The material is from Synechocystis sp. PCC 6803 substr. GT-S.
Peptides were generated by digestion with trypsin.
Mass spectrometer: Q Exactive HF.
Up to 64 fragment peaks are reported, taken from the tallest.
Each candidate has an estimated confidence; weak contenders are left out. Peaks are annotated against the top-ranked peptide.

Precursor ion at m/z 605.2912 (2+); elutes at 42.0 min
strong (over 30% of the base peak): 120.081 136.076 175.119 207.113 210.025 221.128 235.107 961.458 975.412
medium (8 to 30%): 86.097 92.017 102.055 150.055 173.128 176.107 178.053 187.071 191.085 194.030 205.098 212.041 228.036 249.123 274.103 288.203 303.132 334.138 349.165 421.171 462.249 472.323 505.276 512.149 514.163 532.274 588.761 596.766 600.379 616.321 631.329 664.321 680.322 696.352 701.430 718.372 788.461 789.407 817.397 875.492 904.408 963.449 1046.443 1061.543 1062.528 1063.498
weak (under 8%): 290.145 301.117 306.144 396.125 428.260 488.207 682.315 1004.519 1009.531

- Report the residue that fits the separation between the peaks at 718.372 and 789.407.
  A gap of 71.035 fits alanine (A), residue mass 71.037.

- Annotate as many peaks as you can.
  175.119 y(1)+; 290.145 y(2)+; 532.274 y(4)+; 718.372 y(6)+; 789.407 y(7)+; 961.458 y(9)+; 249.123 b(2)+; 306.144 b(3)+; 421.171 b(4)+; 221.128 a(2)+; 274.103 int. TGD; 86.097 imm. L/I; 102.055 imm. E; 120.081 imm. F

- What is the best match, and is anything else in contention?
  1. FTGDASVLEDR (very high)

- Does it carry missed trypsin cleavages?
  The peptide contains none.

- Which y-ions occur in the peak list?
  y1, y2, y4, y6, y7 and y9.

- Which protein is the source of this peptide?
  C-phycocyanin beta subunit (cpcB, Q54714), residues 98 to 108.